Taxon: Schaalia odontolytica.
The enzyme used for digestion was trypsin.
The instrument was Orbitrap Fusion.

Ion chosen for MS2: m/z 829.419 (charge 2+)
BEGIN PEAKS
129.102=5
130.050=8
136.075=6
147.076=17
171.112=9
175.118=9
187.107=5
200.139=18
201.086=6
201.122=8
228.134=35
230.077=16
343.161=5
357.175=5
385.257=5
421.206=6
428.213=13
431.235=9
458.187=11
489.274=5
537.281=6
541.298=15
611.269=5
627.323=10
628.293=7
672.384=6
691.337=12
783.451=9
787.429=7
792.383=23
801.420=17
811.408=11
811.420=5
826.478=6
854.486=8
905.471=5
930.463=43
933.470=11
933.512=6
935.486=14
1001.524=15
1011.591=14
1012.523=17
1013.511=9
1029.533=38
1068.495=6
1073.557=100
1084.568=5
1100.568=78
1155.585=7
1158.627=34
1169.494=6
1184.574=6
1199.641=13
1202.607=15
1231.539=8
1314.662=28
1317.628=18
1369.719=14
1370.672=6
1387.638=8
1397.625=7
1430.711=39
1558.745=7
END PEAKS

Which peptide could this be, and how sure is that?
- VQLDEPALTSDNLSR: very likely, 90%

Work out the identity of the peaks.
175.118 [y1] | 200.139 [a2] | 228.134 [b2] | 343.161 [int DNL] | 357.175 [int QLD] | 489.274 [y4] | 537.281 [y10++] | 691.337 [y6] | 792.383 [y7] | 905.471 [y8] | 1073.557 [y10] | 1202.607 [y11] | 1317.628 [y12] | 1430.711 [y13]

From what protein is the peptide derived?
5-methyltetrahydropteroyltriglutamate--homocysteine S-methyltransferase (metE, A0A857A717), residues 210 to 224 (other genes whose proteins hold it: 3).

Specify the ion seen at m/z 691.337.
m/z 691.337 is assigned as y6, that is, the last 6 residues (SDNLSR), charge 1+.

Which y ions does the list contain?
y1, y4, y6, y7, y8, y10, y11, y12 and y13.